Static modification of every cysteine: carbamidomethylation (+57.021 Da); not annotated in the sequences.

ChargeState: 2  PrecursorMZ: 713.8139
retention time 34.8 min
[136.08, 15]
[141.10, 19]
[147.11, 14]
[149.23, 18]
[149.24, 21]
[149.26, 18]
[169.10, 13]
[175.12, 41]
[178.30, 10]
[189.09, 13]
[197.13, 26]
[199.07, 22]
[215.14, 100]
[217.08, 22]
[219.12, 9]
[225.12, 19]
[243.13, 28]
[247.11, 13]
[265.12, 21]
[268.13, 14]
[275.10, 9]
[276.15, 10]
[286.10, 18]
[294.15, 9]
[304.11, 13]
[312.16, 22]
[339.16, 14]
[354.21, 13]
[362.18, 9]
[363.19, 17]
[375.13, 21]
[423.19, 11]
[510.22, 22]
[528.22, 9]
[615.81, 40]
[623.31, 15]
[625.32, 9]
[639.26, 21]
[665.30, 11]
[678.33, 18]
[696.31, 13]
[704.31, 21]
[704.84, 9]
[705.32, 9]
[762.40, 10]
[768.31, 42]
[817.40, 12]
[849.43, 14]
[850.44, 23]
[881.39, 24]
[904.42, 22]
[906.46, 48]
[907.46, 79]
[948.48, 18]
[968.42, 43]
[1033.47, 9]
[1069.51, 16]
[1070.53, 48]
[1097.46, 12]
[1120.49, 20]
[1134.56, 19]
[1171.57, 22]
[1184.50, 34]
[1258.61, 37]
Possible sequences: {"ELSESIEEM[Oxidation]SEK": "99%"}
Theoretical neutral mass: 1425.6181 Da
Explained intensity: 39%
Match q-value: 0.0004
Precursor neutral mass: 1425.613 Da
Residues whose order the peaks leave open: E1-L2
Peak identities:
y1+ +K: 147.11
y2+ +E: 276.15
y3+ +S: 363.19
y4+ +M[Oxidation]: 510.22
y5+ +E: 639.26
y6+ +E: 768.31
y7+ +I: 881.39
y8+ +S: 968.42
y9+ +E: 1097.46
y10+ +S: 1184.50
b2+ +EL: 243.13
y6-CH4SO+: 704.31
y7-CH4SO+: 817.40
y8-CH4SO+: 904.42
y9-CH4SO+: 1033.47
y10-CH4SO+: 1120.49
b2-H2O+: 225.12
b3-H2O+: 312.16
b5-H2O+: 528.22
a2+: 215.14
int. SES-H2O: 286.10
int. SES: 304.11

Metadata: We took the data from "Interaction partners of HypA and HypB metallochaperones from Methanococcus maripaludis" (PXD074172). The sample was sourced from Methanococcus maripaludis. Sample details: material: Strep-Tactin affinity-purified protein complexes. The sample was digested using trypsin. Source instrument: Orbitrap Fusion Lumos.